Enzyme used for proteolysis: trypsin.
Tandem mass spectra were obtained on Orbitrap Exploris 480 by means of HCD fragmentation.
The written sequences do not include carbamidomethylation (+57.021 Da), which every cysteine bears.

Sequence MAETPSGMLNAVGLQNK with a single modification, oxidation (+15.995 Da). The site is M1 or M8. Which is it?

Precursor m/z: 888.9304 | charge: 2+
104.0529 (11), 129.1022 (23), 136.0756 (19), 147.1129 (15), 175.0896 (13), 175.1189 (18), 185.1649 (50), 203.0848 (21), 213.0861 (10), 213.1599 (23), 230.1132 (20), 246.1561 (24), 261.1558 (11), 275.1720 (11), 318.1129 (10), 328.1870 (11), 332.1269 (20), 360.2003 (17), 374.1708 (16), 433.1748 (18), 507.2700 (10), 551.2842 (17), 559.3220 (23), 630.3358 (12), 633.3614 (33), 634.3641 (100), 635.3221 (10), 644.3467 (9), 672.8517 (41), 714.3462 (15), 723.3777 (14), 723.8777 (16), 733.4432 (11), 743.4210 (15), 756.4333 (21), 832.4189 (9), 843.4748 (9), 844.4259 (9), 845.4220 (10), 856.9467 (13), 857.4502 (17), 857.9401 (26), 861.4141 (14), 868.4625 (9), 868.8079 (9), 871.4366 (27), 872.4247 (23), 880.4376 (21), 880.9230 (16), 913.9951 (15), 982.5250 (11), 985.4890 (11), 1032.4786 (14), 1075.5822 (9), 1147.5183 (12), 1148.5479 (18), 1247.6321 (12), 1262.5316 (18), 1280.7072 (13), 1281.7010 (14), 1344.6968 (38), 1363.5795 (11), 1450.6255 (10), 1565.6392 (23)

The site that agrees with b2 at 203.0848, y13(2+) at 672.8517 and y13 at 1344.6968 is M8 and not M1. It sits on M8: MAETPSGM[+15.9949]LNAVGLQNK.

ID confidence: 0.99
Peak identities: 672.8517 is y13(2+), 1344.6968 is y13, 559.3220 is y5, 129.1022 is y1-H2O, 203.0848 is b2, 332.1269 is b3, 433.1748 is b4, 723.8777 is y14(2+) isotope, 147.1129 is y1, 723.3777 is y14(2+), 175.0896 is a2, 1247.6321 is y12, 261.1558 is y2, 104.0529 is Imm-M, 843.4748 is y8